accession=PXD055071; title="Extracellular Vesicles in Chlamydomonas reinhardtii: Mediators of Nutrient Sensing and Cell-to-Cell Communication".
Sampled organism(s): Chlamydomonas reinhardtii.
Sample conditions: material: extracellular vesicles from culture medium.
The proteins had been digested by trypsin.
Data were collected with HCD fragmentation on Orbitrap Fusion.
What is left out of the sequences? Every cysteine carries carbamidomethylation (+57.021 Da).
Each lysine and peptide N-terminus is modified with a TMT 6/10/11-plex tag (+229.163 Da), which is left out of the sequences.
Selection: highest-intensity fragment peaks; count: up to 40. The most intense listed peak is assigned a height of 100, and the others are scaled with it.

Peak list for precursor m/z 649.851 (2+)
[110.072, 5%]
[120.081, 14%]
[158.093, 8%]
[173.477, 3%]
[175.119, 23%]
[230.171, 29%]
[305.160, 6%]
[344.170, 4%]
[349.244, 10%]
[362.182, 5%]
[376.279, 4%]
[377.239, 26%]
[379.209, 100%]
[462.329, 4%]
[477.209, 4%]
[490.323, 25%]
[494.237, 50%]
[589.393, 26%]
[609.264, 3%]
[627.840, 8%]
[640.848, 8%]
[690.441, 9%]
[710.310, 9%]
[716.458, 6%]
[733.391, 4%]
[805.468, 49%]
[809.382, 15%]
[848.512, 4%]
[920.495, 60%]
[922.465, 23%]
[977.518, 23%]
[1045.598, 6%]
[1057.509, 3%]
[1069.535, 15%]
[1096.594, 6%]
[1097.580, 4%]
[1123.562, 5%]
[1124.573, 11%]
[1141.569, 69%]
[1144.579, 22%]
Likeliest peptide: FLVTDDGFR - 99%
Chemical formula: C57[13C]4H92N13[15N]O17
Protein match: FAS1 domain-containing protein (CHLRE_09g394200v5, A0A2K3DDA0)
Location: 67-75
Organism: Chlamydomonas reinhardtii
Neutral mass: 1297.687 Da
Peak labels:
120.081 → F immonium
158.093 → y1-NH3
175.119 → y1
230.171 → cleaved tag
305.160 → y2-NH3
349.244 → a1
362.182 → y3-NH3
377.239 → b1
379.209 → y3
462.329 → a2
477.209 → y4-NH3
490.323 → b2
494.237 → y4
589.393 → b3
609.264 → y5
640.848 → precursor-H2O²⁺
690.441 → b4
710.310 → y6
805.468 → b5
809.382 → y7
920.495 → b6
922.465 → y8
977.518 → b7